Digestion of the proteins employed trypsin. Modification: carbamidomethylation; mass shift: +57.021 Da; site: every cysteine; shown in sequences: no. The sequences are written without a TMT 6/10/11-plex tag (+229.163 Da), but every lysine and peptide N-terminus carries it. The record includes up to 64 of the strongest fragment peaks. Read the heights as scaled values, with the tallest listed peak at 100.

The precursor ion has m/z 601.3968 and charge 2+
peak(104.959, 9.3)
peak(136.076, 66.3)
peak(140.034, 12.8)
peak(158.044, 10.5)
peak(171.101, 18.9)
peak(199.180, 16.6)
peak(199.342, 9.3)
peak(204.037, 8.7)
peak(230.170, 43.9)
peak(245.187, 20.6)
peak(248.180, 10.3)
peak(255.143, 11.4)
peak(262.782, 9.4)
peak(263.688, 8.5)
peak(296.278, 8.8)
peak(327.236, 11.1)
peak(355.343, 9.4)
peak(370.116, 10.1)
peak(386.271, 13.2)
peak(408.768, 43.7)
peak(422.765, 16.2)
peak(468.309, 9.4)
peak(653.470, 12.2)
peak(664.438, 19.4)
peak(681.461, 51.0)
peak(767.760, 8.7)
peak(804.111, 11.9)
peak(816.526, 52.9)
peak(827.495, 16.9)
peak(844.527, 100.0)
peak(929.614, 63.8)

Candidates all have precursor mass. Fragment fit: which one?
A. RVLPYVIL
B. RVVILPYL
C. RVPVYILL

Best fit: C
b and y ions matched to peaks: 3 for A, 2 for B and 6 for C.

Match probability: 0.90
Peak assignments: 245.187 -> y2, 816.526 -> y7, 386.271 -> b1, 681.461 -> b4, 844.527 -> b5, 422.765 -> b5++, 468.309 -> b2-NH3, 664.438 -> b4-NH3, 827.495 -> b5-NH3, 653.470 -> a4, 136.076 -> Y immonium, 230.170 -> whole tag